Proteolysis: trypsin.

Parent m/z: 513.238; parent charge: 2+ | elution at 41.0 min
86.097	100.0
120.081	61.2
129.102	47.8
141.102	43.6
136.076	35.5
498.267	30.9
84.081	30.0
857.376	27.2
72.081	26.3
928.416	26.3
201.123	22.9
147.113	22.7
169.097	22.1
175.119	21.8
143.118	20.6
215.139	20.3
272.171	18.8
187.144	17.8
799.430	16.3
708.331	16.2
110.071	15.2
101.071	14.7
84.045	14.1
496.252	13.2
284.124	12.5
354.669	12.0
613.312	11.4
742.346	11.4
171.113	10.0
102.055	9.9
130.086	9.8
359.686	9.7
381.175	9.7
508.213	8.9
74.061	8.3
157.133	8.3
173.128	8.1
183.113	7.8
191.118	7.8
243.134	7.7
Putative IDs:
* PADEYQFR, good
PTMs: none
Molecular formula: C46H64N12O15
Theoretical neutral mass: 1024.4614 Da
Matched intensity: 37%
Stretches of unproven order: Y5-F7
Annotated peaks: 120.081 is imm F | 141.102 is a2 | 136.076 is imm Y | 857.376 is y6 | 928.416 is y7 | 169.097 is b2 | 175.119 is y1 | 101.071 is imm Q | 84.045 is imm E-H2O | 284.124 is b3 | 613.312 is y4 | 742.346 is y5 | 102.055 is imm E